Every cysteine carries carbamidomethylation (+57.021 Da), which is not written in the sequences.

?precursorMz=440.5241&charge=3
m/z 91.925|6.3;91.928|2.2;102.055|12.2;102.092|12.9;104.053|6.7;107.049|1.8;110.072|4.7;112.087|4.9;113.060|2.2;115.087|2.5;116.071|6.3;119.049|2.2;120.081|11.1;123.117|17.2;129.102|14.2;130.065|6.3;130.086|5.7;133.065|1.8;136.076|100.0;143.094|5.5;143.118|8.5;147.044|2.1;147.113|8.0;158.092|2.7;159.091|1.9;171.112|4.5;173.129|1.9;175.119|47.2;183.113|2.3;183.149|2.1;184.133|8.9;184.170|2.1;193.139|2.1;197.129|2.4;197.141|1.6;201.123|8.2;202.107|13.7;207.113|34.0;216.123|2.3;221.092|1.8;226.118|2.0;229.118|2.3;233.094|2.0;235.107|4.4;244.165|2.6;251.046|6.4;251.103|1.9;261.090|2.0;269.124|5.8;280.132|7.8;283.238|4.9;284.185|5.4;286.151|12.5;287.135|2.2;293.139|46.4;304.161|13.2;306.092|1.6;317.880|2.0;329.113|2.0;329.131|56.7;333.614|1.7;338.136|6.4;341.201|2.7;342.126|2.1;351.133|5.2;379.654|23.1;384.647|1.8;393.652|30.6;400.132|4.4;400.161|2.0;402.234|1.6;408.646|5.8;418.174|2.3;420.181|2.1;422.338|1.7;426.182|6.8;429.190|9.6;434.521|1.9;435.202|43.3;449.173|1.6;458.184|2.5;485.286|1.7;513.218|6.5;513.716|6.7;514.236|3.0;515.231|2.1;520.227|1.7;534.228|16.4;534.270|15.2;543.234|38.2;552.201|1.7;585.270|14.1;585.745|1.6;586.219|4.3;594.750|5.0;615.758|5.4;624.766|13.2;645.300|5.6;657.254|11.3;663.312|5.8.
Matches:
1. AYGIVDEVMER with a calcium ion in place of two protons (+37.947 Da); the site is not settled (confidence 0.90)
From protein: ATP-dependent Clp protease proteolytic subunit (clpP, A3DJ10)
Matched peaks: 102.06 (imm(E)), 104.05 (imm(M)), 112.09 (imm(R-NH3)), 136.08 (imm(Y)), 143.12 (int(GI-CO)), 158.09 (y1-NH3), 171.11 (int(GI)), 175.12 (y1), 201.12 (int(EV-CO)), 207.11 (a2), 221.09 (int(YG)), 229.12 (int(EV)), 233.09 (int(ME-CO)), 235.11 (b2), 261.09 (int(ME)), 286.15 (y2-H2O), 287.14 (y2-NH3), 304.16 (y2), 400.13 (y6-NH3²⁺), 408.65 (y6²⁺), 418.17 (y3-NH3), 434.52 (p-H2O³⁺), 435.20 (y3), 449.17 (y7-H2O²⁺), 458.18 (y7²⁺), 534.23 (y9-H2O²⁺), 534.27 (y4), 543.23 (y9²⁺), 615.76 (y10-H2O²⁺), 624.77 (y10²⁺), 645.30 (y5-H2O), 657.25 (b6), 663.31 (y5)

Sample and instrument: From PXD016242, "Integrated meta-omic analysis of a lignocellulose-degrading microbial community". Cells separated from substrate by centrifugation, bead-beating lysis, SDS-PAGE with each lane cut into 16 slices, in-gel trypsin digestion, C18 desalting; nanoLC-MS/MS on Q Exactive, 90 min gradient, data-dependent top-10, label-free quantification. Recorded for this sample: organism: SEM1b microbial consortium (Ruminiclostridium thermocellum, Coprothermobacter proteolyticus, Methanothermobacter thermautotrophicus and others); material: cells from culture; medium: spruce cellulose medium; time: 13 h. The sample was digested using trypsin. MS instrument: Q Exactive | fragmentation: HCD.